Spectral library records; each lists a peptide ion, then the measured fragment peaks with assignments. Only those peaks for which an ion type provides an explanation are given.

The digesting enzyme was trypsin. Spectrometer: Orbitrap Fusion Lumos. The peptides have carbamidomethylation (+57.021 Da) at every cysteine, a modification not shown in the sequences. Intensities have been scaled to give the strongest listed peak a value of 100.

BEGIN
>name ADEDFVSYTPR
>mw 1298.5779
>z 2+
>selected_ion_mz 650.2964
102.055 = 5 imm. E
120.081 = 9 imm. F
136.075 = 2 imm. Y
159.076 = 10 a2
175.119 = 5 y1
187.071 = 22 b2
217.081 = 4 int(DE-CO)
219.148 = 3 int(FV-CO)
227.066 = 4 int(DE-H2O)
235.107 = 4 int(DF-CO)
245.076 = 17 int(DE)
247.143 = 2 int(FV)
255.145 = 13 y2-NH3
263.104 = 6 int(DF)
272.171 = 14 y2
298.102 = 2 b3-H2O
316.113 = 7 b3
342.092 = 2 int(DED-H2O)
356.192 = 3 y3-NH3
360.103 = 14 int(DED)
362.170 = 2 int(DFV)
373.219 = 13 y3
374.134 = 4 int(EDF-H2O)
392.145 = 4 int(EDF)
413.129 = 5 b4-H2O
431.140 = 13 b4
507.172 = 3 int(DEDF)
518.270 = 2 y4-H2O
536.282 = 16 y4
550.215 = 6 a5
578.209 = 6 b5
605.304 = 5 y5-H2O
623.313 = 100 y5
722.382 = 68 y6
851.433 = 2 y7-H2O
869.450 = 37 y7
984.477 = 32 y8
1095.505 = 4 y9-H2O
1113.514 = 11 y9
1228.546 = 2 y10
END
Chance of being right: 99%

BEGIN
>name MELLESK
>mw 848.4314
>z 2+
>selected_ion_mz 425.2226
102.055 = 11 imm. E
104.053 = 99 imm. M
129.102 = 27 y1-H2O
130.086 = 11 y1-NH3
147.113 = 24 y1
199.180 = 24 int(LL-CO)
215.138 = 14 int(EL-CO)
216.134 = 19 y2-H2O
227.175 = 22 int(LL)
233.095 = 84 a2
234.144 = 100 y2
243.133 = 43 int(EL)
261.090 = 64 b2
312.155 = 5 int(LES-H2O)
330.165 = 11 int(LES)
338.207 = 10 int(ELL-H2O)
345.176 = 60 y3-H2O
356.217 = 15 int(ELL)
363.187 = 43 y3
458.259 = 5 y4-H2O
476.270 = 55 y4
485.256 = 6 int(ELLE)
571.345 = 6 y5-H2O
589.355 = 74 y5
700.383 = 20 y6-H2O
718.397 = 53 y6
END
Chance of being right: 99%

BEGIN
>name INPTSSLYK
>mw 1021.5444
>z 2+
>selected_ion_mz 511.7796
129.102 = 4 y1-H2O
130.086 = 2 y1-NH3
136.075 = 2 imm. Y
147.113 = 5 y1
171.112 = 2 int(PT-CO)
189.087 = 1 int(TS)
199.107 = 2 int(PT)
200.139 = 7 a2
211.107 = 9 b2-NH3
228.134 = 14 b2
268.128 = 2 int(PTS-H2O)
286.139 = 1 int(PTS)
310.175 = 8 y2
373.171 = 4 int(PTSS)
389.208 = 2 y7-H2O²⁺
423.257 = 2 y3
486.255 = 5 int(PTSSL)
597.323 = 11 y5
649.319 = 4 int(PTSSLY)
680.360 = 2 y6-H2O
698.372 = 15 y6
777.414 = 5 y7-H2O
795.423 = 100 y7
891.451 = 2 y8-H2O
909.466 = 7 y8
END
Chance of being right: 99%

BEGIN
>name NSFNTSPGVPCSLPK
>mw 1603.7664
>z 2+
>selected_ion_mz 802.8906
120.081 = 31 imm. F
129.101 = 4 y1-H2O
147.111 = 2 y1
155.080 = 4 int(PG)
174.087 = 10 a2
184.071 = 4 b2-H2O
198.086 = 4 int(NT-H2O)
202.082 = 16 b2
207.113 = 4 int(SF-CO)
216.097 = 10 int(NT)
217.097 = 3 int(SF-H2O)
226.154 = 8 y2-H2O
235.106 = 2 int(SF)
244.165 = 25 y2
254.148 = 3 int(PGV)
258.089 = 10 int(PC)
262.117 = 7 int(FN)
331.140 = 10 b3-H2O
332.121 = 6 b3-NH3
349.150 = 20 b3
357.247 = 3 y3
363.163 = 4 int(FNT)
444.281 = 4 y4
445.178 = 2 b4-H2O
458.208 = 22 int(PCSL)
463.191 = 5 b4
546.228 = 4 b5-H2O
547.216 = 4 b5-NH3
564.240 = 2 b5
633.262 = 2 b6-H2O
683.353 = 13 y6-H2O
701.363 = 100 y6
800.431 = 4 y7
857.454 = 4 y8
954.505 = 87 y9
1041.536 = 23 y10
1142.582 = 8 y11
1256.626 = 8 y12
END
Chance of being right: 99%